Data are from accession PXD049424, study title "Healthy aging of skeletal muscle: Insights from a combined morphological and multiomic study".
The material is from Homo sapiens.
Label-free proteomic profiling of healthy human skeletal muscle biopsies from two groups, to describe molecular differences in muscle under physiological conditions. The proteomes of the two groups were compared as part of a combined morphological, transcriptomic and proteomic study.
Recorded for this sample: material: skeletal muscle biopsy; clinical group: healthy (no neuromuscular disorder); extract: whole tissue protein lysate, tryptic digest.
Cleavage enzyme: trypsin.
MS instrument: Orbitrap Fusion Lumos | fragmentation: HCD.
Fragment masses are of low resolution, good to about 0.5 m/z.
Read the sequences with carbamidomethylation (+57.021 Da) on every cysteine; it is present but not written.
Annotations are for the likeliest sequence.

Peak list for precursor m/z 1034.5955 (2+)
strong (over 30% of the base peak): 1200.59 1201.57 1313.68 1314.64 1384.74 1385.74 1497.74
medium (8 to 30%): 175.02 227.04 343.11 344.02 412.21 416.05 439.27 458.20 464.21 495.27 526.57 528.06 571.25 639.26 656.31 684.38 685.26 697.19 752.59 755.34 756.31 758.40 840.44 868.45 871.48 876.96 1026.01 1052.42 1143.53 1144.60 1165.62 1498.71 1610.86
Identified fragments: 1384.74 is y14, 1200.59 is y12, 1385.74 is y14 iso1, 1313.68 is y13, 1201.57 is y12 iso1, 1314.64 is y13 iso1, 1497.74 is y15, 684.38 is b6, 755.34 is b7, 1143.53 is y11, 868.45 is b8, 1498.71 is y15 iso1, 758.40 is y7, 1144.60 is y11 iso1, 840.44 is a8 or y8-NH3, 1610.86 is y16, 458.20 is b4, 639.26 is y6-H2O, 175.02 is y1, 571.25 is b5, 656.31 is a6, 416.05 is y4, 343.11 is b3, 685.26 is b6 iso1
Best hit: KVDDLIALGGQTVTLQAAVR [confident]
Modifications: none
Molecular formula: C90H158N26O29
Intensity explained: 75%
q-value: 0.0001
Protein match: Titin (TTN, Q8WZ42)
Position in protein: 4856-4875
Species: Homo sapiens
Order taken from the database: K1-D3, G10-V13, T14-Q16, A17-V19